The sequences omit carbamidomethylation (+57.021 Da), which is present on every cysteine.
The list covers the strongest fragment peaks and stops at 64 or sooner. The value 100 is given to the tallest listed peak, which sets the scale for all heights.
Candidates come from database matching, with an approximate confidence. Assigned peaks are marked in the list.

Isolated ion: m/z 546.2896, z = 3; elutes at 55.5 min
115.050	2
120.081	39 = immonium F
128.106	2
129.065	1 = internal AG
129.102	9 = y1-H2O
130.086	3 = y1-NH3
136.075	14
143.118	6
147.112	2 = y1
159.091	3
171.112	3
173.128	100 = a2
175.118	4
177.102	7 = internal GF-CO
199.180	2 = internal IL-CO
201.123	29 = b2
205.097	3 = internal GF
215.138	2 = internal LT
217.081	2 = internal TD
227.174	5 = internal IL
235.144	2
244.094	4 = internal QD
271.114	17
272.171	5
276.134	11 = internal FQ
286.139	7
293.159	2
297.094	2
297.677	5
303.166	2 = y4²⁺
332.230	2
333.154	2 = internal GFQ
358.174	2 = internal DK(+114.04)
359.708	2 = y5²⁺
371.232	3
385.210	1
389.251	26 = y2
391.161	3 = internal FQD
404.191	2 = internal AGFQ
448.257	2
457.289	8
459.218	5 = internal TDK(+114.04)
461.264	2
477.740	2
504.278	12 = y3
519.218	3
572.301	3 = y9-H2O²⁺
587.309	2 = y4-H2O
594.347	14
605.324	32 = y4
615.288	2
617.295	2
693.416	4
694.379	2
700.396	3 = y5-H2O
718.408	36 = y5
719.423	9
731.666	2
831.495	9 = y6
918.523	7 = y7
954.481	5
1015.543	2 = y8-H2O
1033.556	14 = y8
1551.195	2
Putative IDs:
1. SLAGFQDSILTDK(+114.04)K [confident]
Mods: a diglycine remnant of ubiquitin on K13 | Calculated monoisotopic mass: 1635.8468 Da | Matched intensity: 73% | Backbone bonds with an ion: 9 of 13 | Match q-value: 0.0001 | Stretches of unproven order: S1-L2, A3-Q6

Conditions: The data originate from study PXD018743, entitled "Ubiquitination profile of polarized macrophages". Taxonomy: Mus musculus. Conditions of this sample: material: macrophages; treatment: vehicle (PBS); extract: K-ε-GG ubiquitin remnant peptide enrichment. The proteins had been digested by trypsin. Spectra from Q Exactive, fragmentation method HCD.